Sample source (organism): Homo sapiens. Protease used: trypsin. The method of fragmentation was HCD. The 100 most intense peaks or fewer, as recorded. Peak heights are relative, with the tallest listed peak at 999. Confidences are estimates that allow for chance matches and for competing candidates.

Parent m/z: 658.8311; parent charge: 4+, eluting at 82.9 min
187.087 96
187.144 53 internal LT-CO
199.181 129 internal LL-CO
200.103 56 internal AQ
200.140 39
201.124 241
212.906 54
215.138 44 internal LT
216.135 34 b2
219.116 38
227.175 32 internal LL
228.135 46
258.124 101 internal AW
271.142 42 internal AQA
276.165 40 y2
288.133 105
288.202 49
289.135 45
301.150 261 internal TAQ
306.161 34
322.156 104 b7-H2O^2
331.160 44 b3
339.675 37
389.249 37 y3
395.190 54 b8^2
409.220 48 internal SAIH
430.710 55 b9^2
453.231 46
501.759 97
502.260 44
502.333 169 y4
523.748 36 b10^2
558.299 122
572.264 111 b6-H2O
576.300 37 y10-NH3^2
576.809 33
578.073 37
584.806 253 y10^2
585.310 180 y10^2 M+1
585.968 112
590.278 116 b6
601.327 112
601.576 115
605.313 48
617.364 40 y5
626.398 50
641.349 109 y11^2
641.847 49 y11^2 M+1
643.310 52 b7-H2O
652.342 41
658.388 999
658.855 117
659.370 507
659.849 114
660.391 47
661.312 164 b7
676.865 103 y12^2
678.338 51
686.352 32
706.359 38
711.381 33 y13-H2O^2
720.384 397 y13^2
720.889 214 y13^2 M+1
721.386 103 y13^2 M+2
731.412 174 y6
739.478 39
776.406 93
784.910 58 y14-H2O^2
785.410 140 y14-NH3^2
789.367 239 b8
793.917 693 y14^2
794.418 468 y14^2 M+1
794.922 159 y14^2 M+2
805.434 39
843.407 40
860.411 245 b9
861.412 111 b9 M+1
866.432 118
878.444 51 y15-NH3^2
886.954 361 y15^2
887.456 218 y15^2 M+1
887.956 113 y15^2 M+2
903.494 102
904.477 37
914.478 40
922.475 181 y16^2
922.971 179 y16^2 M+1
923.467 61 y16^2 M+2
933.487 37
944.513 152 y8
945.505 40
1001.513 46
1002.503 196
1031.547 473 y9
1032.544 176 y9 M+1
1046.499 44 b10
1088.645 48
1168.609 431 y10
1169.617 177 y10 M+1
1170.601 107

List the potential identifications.
* SKDSATAQAWFSAIHSNVNDLLTR: confident

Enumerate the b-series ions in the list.
b2, b3, b6, b7, b8, b9 and b10.

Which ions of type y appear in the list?
y2, y3, y4, y5, y6, y8, y9, y10, y11, y12, y13, y14, y15 and y16.

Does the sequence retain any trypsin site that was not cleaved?
Missed cleavages: 1; C-terminal to K2.

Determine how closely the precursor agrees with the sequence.
The error is -3.4 ppm relative to the theoretical m/z of 658.8333.